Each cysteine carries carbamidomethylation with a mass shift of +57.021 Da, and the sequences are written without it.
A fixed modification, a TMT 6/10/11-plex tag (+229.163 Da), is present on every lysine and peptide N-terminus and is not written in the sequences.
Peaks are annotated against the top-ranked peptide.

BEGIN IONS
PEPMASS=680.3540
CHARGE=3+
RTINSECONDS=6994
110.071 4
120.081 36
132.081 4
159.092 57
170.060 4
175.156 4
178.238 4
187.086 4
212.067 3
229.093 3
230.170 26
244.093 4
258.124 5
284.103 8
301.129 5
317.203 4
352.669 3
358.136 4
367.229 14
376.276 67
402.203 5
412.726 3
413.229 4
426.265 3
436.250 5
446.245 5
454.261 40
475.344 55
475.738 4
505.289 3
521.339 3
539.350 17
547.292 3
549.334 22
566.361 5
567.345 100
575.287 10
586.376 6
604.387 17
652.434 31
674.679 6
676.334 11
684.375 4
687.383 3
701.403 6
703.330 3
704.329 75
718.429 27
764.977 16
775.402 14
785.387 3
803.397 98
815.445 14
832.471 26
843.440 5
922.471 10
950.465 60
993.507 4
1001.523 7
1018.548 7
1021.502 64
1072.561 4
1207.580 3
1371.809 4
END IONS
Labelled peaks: 120.081 [imm F] | 159.092 [imm W] | 229.093 [int. NN] | 230.170 [intact tag] | 244.093 [int. NE] | 258.124 [int. AW] | 301.129 [int. WN] | 317.203 [b1] | 358.136 [int. NNE] | 376.276 [y1] | 446.245 [b2] | 475.344 [y2] | 547.292 [a3] | 575.287 [b3] | 586.376 [y3-H2O] | 604.387 [y3] | 674.679 [p-NH3^3] | 676.334 [a4] | 701.403 [y4-NH3] | 704.329 [b4] | 718.429 [y4] | 775.402 [a5] | 785.387 [b5-H2O] | 803.397 [b5] | 815.445 [y5-NH3] | 832.471 [y5] | 922.471 [a6] | 950.465 [b6] | 993.507 [a7] | 1001.523 [y6-NH3] | 1018.548 [y6] | 1021.502 [b7] | 1072.561 [y7-NH3] | 1207.580 [b8]
Top hit: SEEEVFAWNNEVK [0.99]
PTMs: only the fixed ones; Share of listed intensity explained: 69%; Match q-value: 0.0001; Neutral mass: 2038.040 Da

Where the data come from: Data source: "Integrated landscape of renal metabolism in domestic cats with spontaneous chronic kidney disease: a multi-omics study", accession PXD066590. The sample analysed here came from Felis catus. Digestion protease: trypsin. Instrument of acquisition: Orbitrap Fusion Lumos.